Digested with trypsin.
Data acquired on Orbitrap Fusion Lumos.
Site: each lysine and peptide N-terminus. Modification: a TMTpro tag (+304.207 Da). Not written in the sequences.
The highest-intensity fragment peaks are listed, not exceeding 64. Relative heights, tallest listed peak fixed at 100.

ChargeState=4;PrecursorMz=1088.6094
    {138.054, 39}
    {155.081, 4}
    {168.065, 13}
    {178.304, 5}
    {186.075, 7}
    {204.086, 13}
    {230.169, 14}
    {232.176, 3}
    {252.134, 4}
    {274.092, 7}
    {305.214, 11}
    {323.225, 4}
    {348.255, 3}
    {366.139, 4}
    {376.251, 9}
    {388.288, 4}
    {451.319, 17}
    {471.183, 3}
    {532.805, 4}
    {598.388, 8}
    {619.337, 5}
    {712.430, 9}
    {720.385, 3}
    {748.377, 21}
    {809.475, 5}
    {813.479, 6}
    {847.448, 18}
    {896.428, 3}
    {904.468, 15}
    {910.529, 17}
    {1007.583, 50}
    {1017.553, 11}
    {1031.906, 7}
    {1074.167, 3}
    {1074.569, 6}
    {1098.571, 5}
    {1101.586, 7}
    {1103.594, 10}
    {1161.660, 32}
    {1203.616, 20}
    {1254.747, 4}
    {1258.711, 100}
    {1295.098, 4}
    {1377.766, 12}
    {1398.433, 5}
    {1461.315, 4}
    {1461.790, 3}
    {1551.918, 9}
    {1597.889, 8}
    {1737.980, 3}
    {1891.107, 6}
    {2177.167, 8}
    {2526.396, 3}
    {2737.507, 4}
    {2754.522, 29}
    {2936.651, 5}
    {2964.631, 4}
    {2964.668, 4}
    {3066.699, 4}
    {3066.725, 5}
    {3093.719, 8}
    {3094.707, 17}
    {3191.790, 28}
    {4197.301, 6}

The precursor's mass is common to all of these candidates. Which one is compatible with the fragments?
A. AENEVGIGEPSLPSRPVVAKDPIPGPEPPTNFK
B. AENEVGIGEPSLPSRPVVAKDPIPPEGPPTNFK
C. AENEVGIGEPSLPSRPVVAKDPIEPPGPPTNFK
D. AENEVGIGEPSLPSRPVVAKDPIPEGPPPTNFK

Chosen: C (AENEVGIGEPSLPSRPVVAKDPIEPPGPPTNFK).

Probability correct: 99%
Marked peaks:
155.081,int. PG
252.134,int. PPG
305.214,tag ion
348.255,a1
376.251,b1
451.319,y1
532.805,y7^2+
598.388,y2
619.337,b3
712.430,y3
720.385,a4
748.377,b4
813.479,y4
847.448,b5
904.468,b6
910.529,y5
1007.583,y6
1017.553,b7
1031.906,b24^3+
1074.569,b8
1161.660,y8
1203.616,b9
1258.711,y9
1377.766,b21^2+
1597.889,y12
2737.507,b21-NH3
2754.522,b21
2936.651,a23
2964.668,b23
3093.719,b24
3094.707,b24 M+1